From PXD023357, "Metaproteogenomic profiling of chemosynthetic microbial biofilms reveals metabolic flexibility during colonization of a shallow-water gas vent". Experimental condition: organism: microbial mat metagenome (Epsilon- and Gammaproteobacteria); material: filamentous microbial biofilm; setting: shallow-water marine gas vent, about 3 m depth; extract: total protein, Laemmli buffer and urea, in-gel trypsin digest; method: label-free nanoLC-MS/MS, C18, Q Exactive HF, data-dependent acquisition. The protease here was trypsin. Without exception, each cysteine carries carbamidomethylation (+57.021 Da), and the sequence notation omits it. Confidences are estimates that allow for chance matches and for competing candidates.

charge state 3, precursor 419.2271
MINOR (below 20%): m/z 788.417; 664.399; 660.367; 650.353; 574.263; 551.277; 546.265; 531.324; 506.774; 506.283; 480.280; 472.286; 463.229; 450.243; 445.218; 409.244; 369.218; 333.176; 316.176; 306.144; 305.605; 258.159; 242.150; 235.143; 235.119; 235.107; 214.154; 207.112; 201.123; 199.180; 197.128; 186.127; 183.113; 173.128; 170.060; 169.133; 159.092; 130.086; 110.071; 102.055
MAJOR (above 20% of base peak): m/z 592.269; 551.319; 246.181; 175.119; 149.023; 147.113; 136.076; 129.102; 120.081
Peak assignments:
ion	m/z
y1	147.113
y2	246.181
y3	409.244
y4	480.280
y5	551.319
y6	664.399
b2	235.119
b4	463.229
b5	592.269
y1-H2O	129.102
y1-NH3	130.086
b3-H2O	316.176
b4-H2O	445.218
b5-H2O	574.263
internal PV-CO	169.133
internal PV	197.128
internal AY-CO	207.112
internal AY	235.107
internal AAY	306.144
Imm-E	102.055
Imm-H	110.071
Imm-Y	136.076
Matches:
#1 HPVEEIAAYVK: 99%
Modifications: none
Elemental formula: C58H90N14O17
Calculated mass: 1254.6608 Da
Precursor mass error: -1.1 ppm
Backbone bonds with an ion: 8 of 10
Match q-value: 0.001
Measured neutral mass: 1254.659 Da
Residues the ladder does not order: H1-P2, V3-E4